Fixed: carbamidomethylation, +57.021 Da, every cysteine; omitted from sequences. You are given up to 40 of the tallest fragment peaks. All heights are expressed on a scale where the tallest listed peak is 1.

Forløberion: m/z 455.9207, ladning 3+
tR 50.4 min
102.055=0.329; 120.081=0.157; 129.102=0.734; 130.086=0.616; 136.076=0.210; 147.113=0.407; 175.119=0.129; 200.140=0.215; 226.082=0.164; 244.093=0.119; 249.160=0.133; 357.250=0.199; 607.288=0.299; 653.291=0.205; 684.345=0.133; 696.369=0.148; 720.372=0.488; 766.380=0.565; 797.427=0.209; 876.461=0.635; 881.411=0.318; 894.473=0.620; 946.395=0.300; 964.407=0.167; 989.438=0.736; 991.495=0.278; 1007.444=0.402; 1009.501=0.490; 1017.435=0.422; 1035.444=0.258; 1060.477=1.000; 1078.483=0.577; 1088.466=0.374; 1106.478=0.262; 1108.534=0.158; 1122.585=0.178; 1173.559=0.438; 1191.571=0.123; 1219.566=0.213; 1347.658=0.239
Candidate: NLVEILDTHGVR (fair)
Neutral mass: 1364.740 Da
Explained peaks: 102.055 immonium E, 200.140 a2, 797.427 b7, 684.345 y6, 175.119 y1

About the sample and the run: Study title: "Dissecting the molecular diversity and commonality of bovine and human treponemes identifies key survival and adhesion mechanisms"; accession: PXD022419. The sample: organism: Treponema phagedenis; material: cell pellet. The protein sample was treated with trypsin for digestion. The data come from Q Exactive.